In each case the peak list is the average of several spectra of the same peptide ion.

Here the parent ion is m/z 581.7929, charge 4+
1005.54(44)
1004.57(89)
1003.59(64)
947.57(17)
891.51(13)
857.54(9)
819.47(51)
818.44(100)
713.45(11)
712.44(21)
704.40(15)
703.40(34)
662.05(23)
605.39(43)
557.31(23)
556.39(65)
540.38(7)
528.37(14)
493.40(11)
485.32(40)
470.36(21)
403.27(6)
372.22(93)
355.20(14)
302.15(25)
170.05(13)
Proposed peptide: YHAIAFDWLGFGFSDKPQPK
How sure: 0.90
Molecular formula: C113H154N26O28; Theoretical neutral mass: 2323.1426 Da; Backbone bonds with an ion: 8 of 19; Residues whose order the peaks leave open: Y1-I4, G10-F11, G12-S14, D15-K20
Explained peaks: 712.44 -> y6; 1003.59 -> y9 +GFS; 403.27 -> y11^3+ +GF; 485.32 -> b4; 556.39 -> b5 +A; 703.40 -> b6 +F; 818.44 -> b7 +D; 1004.57 -> b8 +W; 528.37 -> a5; 355.20 -> y3-NH3 or b3-NH3; 372.22 -> b3 or y3; 557.31 -> b5 13C; 704.40 -> b6 13C; 713.45 -> y6 13C; 819.47 -> b7 13C; 1005.54 -> b8 13C

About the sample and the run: Sample origin: Zea mays. Spectra were acquired by HCD fragmentation. Fragment m/z values are accurate only to about 0.5.